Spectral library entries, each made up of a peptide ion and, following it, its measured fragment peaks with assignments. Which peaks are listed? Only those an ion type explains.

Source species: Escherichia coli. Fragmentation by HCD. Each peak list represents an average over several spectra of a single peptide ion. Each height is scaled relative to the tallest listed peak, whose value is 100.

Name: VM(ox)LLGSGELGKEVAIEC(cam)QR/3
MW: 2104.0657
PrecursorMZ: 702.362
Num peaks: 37
101.0713 12 immonium Q
102.0554 10 immonium E
175.1193 26 y1
183.1132 17 b2-CH4SO
186.1240 11 int GK
187.0718 6 int GE
199.1811 11 int LL-CO
227.1758 8 int LL
233.1318 11 int M(ox)L-CO
247.1112 100 b2
261.1268 10 int M(ox)L
296.1967 5 b3-CH4SO
360.1948 54 b3
374.2115 8 int M(ox)LL
463.2088 14 y3
473.2807 7 b4
566.7916 6 y9^2
592.2509 24 y4
651.8487 12 y11^2
681.0254 12 parent-CH4SO^3
705.3352 24 y5
744.8784 11 y13^2
745.3799 11 y13^2 isotope
776.3712 46 y6
788.3938 15 y14^2
808.3960 7 y15-NH3^2
816.9046 92 y15^2
873.4458 67 y16^2
875.4403 28 y7
921.4836 10 y17-NH3^2
929.9891 99 y17^2
971.5027 9 y18-CH4SO^2
1003.5014 12 y18^2
1004.4873 37 y8
1132.5784 10 y9
1189.5973 25 y10
1302.6760 9 y11
Conf.: 0.99